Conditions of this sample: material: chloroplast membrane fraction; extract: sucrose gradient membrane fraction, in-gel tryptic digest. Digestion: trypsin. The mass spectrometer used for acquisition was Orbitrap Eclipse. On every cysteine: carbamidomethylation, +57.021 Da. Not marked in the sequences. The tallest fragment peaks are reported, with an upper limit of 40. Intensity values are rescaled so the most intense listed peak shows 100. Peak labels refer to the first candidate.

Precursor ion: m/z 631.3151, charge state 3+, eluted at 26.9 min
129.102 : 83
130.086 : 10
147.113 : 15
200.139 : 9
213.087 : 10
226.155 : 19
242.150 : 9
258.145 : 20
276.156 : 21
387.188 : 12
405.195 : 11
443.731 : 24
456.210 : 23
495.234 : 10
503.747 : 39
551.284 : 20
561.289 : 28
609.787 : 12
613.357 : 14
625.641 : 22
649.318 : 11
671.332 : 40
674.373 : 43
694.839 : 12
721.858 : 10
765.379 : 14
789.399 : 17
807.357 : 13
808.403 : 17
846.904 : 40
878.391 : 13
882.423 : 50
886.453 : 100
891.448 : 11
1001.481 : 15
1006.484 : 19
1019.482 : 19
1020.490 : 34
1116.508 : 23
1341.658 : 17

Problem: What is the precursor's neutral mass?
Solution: From (m/z − 1.00728) × 3 we get 1890.923 Da.

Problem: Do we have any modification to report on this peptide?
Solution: No, none to report.

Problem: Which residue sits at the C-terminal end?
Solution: Residue: lysine (K).

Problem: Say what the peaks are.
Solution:
147.113 y1 +K
276.156 y2 +E
405.195 y3 +E
561.289 y5 +GV
674.373 y6 +L
789.399 y7 +D
886.453 y8 +P
443.731 y8 2+
1001.481 y9 +D
1116.508 y10 +D
1341.658 y12 +PK
671.332 y12 2+
721.858 y13 2+ +T
846.904 y15 2+ +YS
882.423 y16 2+ +A
200.139 b2 +KA
551.284 b5 +YST
1006.484 b9
503.747 b9 2+
609.787 b11 2+ +PD
694.839 b13 2+ +LG
129.102 y1-H2O
130.086 y1-NH3
258.145 y2-H2O
387.188 y3-H2O
495.234 b9-NH3 2+
625.641 precursor-NH3 3+
213.087 internal DP
226.155 internal PK
456.210 internal PKDD

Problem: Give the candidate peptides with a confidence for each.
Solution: KAYSTPKDDPDLGVEEK
Match probability: 0.99

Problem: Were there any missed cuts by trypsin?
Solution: 2, on the C-terminal side of K1 and K7.

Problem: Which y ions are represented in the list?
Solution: y1, y2, y3, y5, y6, y7, y8, y9, y10, y12, y13, y15 and y16.